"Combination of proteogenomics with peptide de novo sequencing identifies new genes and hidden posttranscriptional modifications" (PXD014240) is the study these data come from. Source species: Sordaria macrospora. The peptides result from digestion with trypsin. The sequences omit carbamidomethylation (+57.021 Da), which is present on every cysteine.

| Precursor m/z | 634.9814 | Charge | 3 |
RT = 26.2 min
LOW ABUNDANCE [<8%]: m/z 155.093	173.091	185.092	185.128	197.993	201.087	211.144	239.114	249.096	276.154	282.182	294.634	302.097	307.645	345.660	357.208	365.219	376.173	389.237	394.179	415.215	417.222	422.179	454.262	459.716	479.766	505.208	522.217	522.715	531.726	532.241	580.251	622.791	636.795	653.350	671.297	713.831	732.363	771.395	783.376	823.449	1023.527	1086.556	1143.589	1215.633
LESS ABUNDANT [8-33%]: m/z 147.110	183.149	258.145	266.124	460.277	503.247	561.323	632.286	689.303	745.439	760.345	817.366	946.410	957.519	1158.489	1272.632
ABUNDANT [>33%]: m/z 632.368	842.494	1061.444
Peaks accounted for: 147.110 y1; 173.091 internal AT; 183.149 internal PL-CO; 185.128 internal LA; 211.144 internal PL; 239.114 internal HT; 249.096 b2-NH3; 258.145 y2-H2O; 266.124 b2; 276.154 y2; 282.182 internal PLA; 302.097 internal GED; 307.645 b5-H2O++; 357.208 internal LATA; 376.173 b3-H2O; 389.237 y3; 394.179 b3; 415.215 internal TALE; 454.262 internal PLATA; 460.277 y4; 522.217 b10-H2O++; 522.715 b10-NH3++; 561.323 y5; 632.286 b5; 632.368 y6; 671.297 b6-H2O; 689.303 b6; 745.439 y7; 760.345 b7; 817.366 b8; 842.494 y8; 946.410 b9; 957.519 y9; 1061.444 b10; 1086.556 y10; 1143.589 y11; 1158.489 b11
Best hit: HQQHTGAGEDPLATALEK (firm)
PTMs: none
Formula: C80H127N25O29
Monoisotopic mass: 1901.9232 Da
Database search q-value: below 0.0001
Precursor neutral mass: 1901.922 Da